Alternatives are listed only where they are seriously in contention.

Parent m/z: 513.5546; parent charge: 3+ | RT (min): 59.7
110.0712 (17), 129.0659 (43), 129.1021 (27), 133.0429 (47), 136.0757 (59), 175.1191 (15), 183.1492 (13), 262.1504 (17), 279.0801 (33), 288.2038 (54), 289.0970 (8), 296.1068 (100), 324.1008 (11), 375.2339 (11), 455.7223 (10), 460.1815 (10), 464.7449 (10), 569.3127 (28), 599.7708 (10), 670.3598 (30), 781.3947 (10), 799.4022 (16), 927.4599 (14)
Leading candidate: C(+57.02)YQC(+57.02)QETGHISR
Posterior probability: 0.99
Chemical formula: C61H95N21O22S2 | Precursor error: +1.2 ppm | Intensity explained: 68% | Bonds covered: 8 of 11 | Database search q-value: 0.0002 | Taxon: Caenorhabditis elegans | Measured neutral mass: 1537.642 Da | Order taken from the database: C1-Y2, Q3-C4, G8-H9
Fragment annotation: [(296.1068, "a2"), (136.0757, "imm Y"), (133.0429, "a1"), (670.3598, "y6"), (569.3127, "y5"), (110.0712, "imm H"), (262.1504, "y2"), (799.4022, "y7"), (175.1191, "y1"), (927.4599, "y8"), (375.2339, "y3"), (324.1008, "b2"), (599.7708, "y10-NH3++"), (455.7223, "y8-NH3++"), (781.3947, "y7-H2O"), (289.0970, "internal-QC(+57.02)")]

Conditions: The sample material stems from Caenorhabditis elegans. The study asks how C. elegans encodes a learned salt concentration, and seeks neuronal targets of the kinase PKC-1. Neuron-specific proteins were biotinylated by pan-neuronal TurboID and enriched with streptavidin. Total and phosphopeptide profiles were then compared between pkc-1 loss-of-function mutants and worms expressing gain-of-function pkc-1 pan-neuronally, in triplicate. Cleaved with trypsin. Tandem mass spectra were obtained on Q Exactive HF by means of HCD fragmentation.